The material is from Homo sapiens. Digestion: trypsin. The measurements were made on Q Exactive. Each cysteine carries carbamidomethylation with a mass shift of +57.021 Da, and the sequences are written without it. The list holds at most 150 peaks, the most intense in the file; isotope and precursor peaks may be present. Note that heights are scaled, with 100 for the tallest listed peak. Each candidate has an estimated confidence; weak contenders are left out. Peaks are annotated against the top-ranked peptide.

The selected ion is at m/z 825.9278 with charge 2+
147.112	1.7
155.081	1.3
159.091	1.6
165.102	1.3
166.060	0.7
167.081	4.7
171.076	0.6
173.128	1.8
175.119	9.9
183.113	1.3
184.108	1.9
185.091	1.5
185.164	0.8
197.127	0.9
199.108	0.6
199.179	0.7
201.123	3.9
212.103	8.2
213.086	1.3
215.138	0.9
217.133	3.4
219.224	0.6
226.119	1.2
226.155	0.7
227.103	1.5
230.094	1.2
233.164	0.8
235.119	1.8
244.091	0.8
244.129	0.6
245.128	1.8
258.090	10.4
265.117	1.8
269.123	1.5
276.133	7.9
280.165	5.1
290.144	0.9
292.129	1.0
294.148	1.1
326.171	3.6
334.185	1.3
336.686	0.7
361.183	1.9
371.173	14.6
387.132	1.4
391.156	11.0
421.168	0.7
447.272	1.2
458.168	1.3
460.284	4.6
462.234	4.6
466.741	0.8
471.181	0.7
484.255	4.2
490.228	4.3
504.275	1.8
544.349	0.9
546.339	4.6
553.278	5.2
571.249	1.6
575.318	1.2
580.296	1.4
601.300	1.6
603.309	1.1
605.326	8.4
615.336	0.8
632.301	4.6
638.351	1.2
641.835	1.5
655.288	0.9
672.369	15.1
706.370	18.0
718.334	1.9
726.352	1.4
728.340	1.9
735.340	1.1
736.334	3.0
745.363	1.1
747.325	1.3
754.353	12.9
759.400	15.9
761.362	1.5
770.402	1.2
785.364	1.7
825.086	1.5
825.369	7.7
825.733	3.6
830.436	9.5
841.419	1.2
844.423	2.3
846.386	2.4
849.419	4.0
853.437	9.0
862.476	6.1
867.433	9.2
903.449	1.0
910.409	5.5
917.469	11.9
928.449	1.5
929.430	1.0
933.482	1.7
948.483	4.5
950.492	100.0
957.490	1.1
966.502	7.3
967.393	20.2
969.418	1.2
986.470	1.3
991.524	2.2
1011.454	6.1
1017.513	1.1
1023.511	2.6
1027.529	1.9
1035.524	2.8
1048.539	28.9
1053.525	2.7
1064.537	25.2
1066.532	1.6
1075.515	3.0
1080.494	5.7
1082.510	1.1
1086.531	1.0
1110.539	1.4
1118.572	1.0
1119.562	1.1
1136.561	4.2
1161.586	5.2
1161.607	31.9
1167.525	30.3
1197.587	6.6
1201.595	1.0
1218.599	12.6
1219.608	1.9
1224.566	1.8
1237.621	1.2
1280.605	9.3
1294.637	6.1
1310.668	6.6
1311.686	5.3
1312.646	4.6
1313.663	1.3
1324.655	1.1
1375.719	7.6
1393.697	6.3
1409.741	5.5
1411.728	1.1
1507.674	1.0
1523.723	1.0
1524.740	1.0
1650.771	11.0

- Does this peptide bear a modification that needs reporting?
  Modifications to report: none.

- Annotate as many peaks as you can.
  147.112 y(1) +K, 544.349 y(5), 862.476 y(8) +GNF, 991.524 y(9) +E, 1048.539 y(10) +G, 1375.719 y(13) +DVI, 276.133 b(2) +FQ, 391.156 b(3) +D, 490.228 b(4) +V, 603.309 b(5) +I, 462.234 a(4), 575.318 a(5)

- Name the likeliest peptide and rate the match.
  FQDVIGEGNFGQVLK [99%]

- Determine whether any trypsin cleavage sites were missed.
  None were missed.

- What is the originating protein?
  Angiopoietin-1 receptor (TEK, Q02763), residues 826 to 840.

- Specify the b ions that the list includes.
  b2, b3, b4 and b5.

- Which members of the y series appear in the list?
  y1, y5, y8, y9, y10 and y13.